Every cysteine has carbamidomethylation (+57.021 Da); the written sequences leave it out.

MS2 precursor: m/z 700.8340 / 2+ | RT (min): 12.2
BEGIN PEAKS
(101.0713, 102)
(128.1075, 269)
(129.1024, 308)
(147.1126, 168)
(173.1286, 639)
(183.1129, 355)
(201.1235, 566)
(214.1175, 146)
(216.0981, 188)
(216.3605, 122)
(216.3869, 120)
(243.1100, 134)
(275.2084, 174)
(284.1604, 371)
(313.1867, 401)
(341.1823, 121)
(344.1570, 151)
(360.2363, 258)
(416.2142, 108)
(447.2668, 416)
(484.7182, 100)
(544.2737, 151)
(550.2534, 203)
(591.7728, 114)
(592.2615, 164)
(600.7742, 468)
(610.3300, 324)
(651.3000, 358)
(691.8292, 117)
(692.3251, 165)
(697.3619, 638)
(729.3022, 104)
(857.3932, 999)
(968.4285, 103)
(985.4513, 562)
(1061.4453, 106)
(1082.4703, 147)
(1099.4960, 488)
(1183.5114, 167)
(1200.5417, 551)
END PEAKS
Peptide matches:
1. VTTNQCSYSGRK: 0.99
Modified residues: only the fixed ones; Matched intensity: 86%; Bond coverage: 10 of 11
Fragment ions: 101.0713 is imm. Q; 129.1024 is y1-H2O+; 147.1126 is y1+; 173.1286 is a2+; 183.1129 is b2-H2O+; 201.1235 is b2+; 216.0981 is internal TN; 243.1100 is internal NQ; 284.1604 is b3-H2O+; 344.1570 is internal TNQ; 360.2363 is y3+; 416.2142 is b4+; 447.2668 is y4+; 484.7182 is y8-NH3++; 544.2737 is b5+; 550.2534 is y9++; 591.7728 is y10-H2O++; 592.2615 is y10-NH3++; 600.7742 is y10++; 610.3300 is y5+; 651.3000 is y11++; 691.8292 is p-H2O++; 692.3251 is p-NH3++; 697.3619 is y6+; 857.3932 is y7+; 968.4285 is y8-NH3+; 985.4513 is y8+; 1082.4703 is y9-NH3+; 1099.4960 is y9+; 1183.5114 is y10-NH3+; 1200.5417 is y10+

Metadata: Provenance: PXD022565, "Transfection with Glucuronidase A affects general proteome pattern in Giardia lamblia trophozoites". The sample was prepared from Giardia duodenalis assemblage B. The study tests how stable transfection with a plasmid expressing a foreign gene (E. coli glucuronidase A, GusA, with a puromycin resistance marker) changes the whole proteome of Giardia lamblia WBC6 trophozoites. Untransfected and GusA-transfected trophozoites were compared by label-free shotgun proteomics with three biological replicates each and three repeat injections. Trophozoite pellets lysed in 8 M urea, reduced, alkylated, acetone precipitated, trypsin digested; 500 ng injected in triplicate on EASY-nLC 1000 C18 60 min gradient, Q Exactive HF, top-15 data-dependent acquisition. Experimental condition: strain: WBC6; material: trophozoites; genotype: wild type (untransfected); medium: modified TYI-S-33. The peptides come from proteins digested with trypsin. Note that the data were acquired on Q Exactive HF with HCD fragmentation.